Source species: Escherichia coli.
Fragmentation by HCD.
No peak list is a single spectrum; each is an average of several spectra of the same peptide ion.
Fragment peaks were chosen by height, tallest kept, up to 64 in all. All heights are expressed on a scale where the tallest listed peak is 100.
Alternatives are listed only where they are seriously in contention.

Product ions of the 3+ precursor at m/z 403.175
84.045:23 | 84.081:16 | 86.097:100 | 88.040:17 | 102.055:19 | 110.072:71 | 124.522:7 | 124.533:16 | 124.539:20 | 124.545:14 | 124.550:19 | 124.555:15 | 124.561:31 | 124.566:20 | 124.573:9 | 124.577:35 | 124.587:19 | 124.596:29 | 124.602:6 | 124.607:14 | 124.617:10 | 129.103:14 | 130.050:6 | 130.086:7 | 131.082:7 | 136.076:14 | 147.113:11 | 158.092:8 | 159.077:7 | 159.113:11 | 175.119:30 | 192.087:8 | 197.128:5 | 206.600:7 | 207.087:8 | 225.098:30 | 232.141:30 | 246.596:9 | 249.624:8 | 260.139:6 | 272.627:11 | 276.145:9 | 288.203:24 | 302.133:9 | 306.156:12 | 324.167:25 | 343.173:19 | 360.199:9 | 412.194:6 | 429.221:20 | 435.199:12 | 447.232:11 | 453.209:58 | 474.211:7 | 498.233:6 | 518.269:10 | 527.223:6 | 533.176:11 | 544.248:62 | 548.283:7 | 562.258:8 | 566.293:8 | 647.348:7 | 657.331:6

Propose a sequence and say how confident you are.
HSVELDS[Phospho]QGR (99%)

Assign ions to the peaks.
imm(L/I) (86.10), imm(H) (110.07), y5-98 (544.25), b4 (453.21), b2 (225.10), y2 (232.14), y1 (175.12), b3 (324.17), imm(E-18) (84.05), y4-98 (429.22), imm(E) (102.06), y3-17 (343.17), imm(D) (88.04), b3-18 (306.16), b4-18 (435.20), y5-98(2+) (272.63), y3 (360.20), y1-17 (158.09), b5 (566.29), b2-18 (207.09), b5-18 (548.28), y6-98 (657.33)

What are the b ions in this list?
b2, b3, b4 and b5.

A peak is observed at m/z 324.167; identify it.
That's b3 at m/z 324.167, in other words the first 3 residues (HSV), charge 1+.